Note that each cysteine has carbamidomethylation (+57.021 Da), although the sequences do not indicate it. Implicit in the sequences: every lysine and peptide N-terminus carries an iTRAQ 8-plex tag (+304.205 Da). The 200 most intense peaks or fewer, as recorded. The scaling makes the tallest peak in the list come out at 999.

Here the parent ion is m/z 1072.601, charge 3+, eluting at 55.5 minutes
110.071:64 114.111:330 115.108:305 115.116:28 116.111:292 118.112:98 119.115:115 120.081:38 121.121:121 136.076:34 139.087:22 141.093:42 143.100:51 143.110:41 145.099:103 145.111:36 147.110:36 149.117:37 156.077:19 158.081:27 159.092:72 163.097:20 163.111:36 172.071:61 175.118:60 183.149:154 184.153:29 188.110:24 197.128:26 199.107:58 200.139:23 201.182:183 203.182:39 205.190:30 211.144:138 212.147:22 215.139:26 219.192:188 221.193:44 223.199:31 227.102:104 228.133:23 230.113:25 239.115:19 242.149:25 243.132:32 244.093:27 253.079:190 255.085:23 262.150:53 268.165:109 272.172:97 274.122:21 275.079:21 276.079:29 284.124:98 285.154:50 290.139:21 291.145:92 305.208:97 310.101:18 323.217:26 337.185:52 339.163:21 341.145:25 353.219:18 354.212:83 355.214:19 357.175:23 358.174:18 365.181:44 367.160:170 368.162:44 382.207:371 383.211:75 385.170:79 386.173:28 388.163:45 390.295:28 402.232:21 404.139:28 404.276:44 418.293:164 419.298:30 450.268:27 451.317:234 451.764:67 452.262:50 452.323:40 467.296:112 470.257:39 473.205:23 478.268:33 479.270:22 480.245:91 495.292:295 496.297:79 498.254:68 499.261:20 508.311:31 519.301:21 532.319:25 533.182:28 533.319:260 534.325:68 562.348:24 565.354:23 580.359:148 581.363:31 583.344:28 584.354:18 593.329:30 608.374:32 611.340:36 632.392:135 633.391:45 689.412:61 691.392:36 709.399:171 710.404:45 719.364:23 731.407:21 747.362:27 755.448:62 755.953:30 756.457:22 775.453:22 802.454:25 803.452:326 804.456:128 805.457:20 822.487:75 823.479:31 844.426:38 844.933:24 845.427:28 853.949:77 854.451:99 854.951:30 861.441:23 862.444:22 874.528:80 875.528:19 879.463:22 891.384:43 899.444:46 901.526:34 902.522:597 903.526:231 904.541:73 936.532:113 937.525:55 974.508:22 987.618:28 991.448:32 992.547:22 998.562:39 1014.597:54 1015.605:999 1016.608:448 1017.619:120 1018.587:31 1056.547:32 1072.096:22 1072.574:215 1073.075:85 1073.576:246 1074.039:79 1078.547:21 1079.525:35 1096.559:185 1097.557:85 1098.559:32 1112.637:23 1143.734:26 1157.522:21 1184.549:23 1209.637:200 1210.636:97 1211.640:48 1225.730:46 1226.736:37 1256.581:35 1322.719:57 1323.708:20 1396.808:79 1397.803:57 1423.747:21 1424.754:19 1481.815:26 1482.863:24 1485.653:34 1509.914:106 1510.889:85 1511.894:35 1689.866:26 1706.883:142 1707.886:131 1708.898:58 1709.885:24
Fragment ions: 451.317: y1 +K, 580.359: y2 +E, 709.399: y3 +E, 822.487: y4 +L, 936.532: y5 +N, 1096.559: y6 +C, 1209.637: y7 +I, 1322.719: y8 +I, 1706.883: y12, 853.949: y12²⁺, 418.293: b1 +L, 533.319: b2 +D, 632.392: b3 +V, 689.412: b4 +G, 803.452: b5 +N, 902.522: b6 +V, 1015.605: b7 +I, 1225.730: b9 +PI, 1396.808: b11 +GN, 562.348: y2-H2O, 691.392: y3-H2O, 1078.547: y6-H2O, 1079.525: y6-NH3, 1689.866: y12-NH3, 390.295: a1, 874.528: a6, 172.071: internal-GN, 183.149: internal-IP-CO, 197.128: internal-TI-H2O, 199.107: internal-PE-CO, 200.139: internal-NL-CO, 211.144: internal-IP, 215.139: internal-TI, 227.102: internal-PE, 228.133: internal-NL, 243.132: internal-LE, 268.165: internal-PIG, 274.122: internal-IC, 275.079: internal-CN, 284.124: internal-PEG, 285.154: internal-IGN, 339.163: internal-NLE-H2O, 357.175: internal-NLE, 382.207: internal-PIGN, 385.170: internal-PEGT, 388.163: internal-ICN, 495.292: internal-PIGNL, 498.254: internal-PEGTI, 611.340: internal-PEGTII, 114.111: reporter ion, 115.108: reporter ion, 115.116: reporter ion, 116.111: reporter ion, 118.112: reporter ion, 119.115: reporter ion, 121.121: reporter ion, 184.153: internal-IP-CO M+1, 212.147: internal-IP M+1, 383.211: internal-PIGN M+1, 386.173: internal-PEGT M+1, 419.298: b1 M+1, 452.323: y1 M+1, 496.297: internal-PIGNL M+1, 499.261: internal-PEGTI M+1, 534.325: b2 M+1, 581.363: y2 M+1, 633.391: b3 M+1, 710.404: y3 M+1, 804.456: b5 M+1, 805.457: b5 M+2, 854.451: y12²⁺ M+1, 854.951: y12²⁺ M+2, 875.528: a6 M+1, 903.526: b6 M+1, 1016.608: b7 M+1, 1017.619: b7 M+2, 1097.557: y6 M+1, 1098.559: y6 M+2, 1210.636: y7 M+1, 1211.640: y7 M+2, 1226.736: b9 M+1, 1397.803: b11 M+1, 1707.886: y12 M+1, 1708.898: y12 M+2
Peptide: LDVGNVIPIGNLPEGTIICNLEEK [0.99]
Modified residues: only the fixed ones
Elemental formula: C128[13C]14H239N35[15N]2O44S
Share of listed intensity explained: 64%
Backbone bonds with an ion: 18 of 23

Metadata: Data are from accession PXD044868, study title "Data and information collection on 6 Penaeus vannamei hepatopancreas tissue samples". The analysed material came from Penaeus vannamei. Conditions of this sample: material: hepatopancreas; treatment: white spot syndrome virus infection; time: 12 h post infection. Cleaved with trypsin. The spectra were recorded on Q Exactive HF.